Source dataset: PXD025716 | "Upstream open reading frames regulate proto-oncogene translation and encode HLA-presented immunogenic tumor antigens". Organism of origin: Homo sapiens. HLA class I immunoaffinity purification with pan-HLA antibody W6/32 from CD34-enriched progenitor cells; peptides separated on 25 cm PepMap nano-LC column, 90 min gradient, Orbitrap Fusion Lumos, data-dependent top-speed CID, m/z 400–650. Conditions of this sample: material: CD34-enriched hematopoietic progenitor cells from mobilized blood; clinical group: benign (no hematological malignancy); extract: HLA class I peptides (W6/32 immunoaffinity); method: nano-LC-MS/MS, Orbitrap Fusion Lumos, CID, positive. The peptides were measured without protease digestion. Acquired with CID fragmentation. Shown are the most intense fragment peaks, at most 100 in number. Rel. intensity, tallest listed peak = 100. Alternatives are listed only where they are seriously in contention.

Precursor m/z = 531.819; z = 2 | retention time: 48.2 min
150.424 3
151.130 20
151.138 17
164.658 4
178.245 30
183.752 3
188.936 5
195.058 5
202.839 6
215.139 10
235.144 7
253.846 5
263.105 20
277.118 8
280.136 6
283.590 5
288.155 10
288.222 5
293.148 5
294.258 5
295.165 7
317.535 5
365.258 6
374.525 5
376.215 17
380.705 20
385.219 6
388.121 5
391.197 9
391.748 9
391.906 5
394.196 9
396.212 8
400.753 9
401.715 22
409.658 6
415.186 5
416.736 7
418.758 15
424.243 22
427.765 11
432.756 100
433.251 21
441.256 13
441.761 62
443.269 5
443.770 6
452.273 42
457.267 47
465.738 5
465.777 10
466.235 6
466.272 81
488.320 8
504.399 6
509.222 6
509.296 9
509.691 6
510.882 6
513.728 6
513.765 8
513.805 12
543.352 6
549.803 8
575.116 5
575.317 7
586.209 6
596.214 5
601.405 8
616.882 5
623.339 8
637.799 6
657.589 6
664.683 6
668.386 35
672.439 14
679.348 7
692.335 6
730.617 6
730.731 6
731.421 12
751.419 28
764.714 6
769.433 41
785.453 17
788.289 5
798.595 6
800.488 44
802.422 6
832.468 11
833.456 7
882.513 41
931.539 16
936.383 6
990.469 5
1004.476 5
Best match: YVQALRTVL
P(correct): 99%
PTMs: none | Bonds covered: 7 of 8 | Protein match: Protein arginine N-methyltransferase 7 (PRMT7, Q9NVM4) | Protein positions: 391-399 | Observed mass: 1061.623 Da | Order not fixed by the main ion series: Y1-V2
What each peak is: {"466.272": "b8++", "457.267": "b8-H2O++", "931.539": "b8+", "672.439": "y6+", "731.421": "b6+", "832.468": "b7+", "391.197": "b3+", "400.753": "y7++", "391.748": "y7-H2O++", "488.320": "y4+", "601.405": "y5+", "416.736": "b7++", "575.317": "b5+", "235.144": "a2+"}